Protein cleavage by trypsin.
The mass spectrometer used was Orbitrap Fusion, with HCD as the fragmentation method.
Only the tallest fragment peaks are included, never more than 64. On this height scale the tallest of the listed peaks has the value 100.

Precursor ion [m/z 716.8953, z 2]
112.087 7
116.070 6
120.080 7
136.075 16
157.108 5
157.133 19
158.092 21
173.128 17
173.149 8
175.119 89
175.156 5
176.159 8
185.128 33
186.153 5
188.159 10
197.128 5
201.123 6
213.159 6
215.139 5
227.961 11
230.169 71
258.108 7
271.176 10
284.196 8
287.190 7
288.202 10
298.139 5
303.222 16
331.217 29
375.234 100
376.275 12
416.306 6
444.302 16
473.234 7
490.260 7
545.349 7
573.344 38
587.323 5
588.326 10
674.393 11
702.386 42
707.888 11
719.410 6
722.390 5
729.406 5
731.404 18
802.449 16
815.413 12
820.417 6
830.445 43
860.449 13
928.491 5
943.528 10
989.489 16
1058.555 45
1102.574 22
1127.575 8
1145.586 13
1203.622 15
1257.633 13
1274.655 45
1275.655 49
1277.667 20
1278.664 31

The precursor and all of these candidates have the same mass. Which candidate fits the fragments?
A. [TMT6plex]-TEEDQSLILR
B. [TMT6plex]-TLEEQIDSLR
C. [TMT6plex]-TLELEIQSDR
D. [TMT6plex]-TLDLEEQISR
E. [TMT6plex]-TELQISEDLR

Answer: B
In terms of matched b and y ions, the counts are 5 for A, 16 for B, 7 for C, 7 for D and 7 for E.

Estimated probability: 0.99
Explained peaks:
- 175.119: y1
- 288.202: y2
- 375.234: y3
- 490.260: y4
- 731.404: y6
- 860.449: y7
- 989.489: y8
- 1102.574: y9
- 331.217: b1
- 444.302: b2
- 573.344: b3
- 702.386: b4
- 830.445: b5
- 943.528: b6
- 1058.555: b7
- 1145.586: b8
- 157.108: y1-H2O
- 158.092: y1-NH3
- 271.176: y2-NH3
- 473.234: y4-NH3
- 1127.575: b8-H2O
- 303.222: a1
- 416.306: a2
- 545.349: a3
- 674.393: a4
- 802.449: a5
- 707.888: prec-H2O++
- 173.128: internal SL-CO
- 201.123: internal SL
- 258.108: internal EQ
- 112.087: R-NH3 immonium
- 230.169: tag ion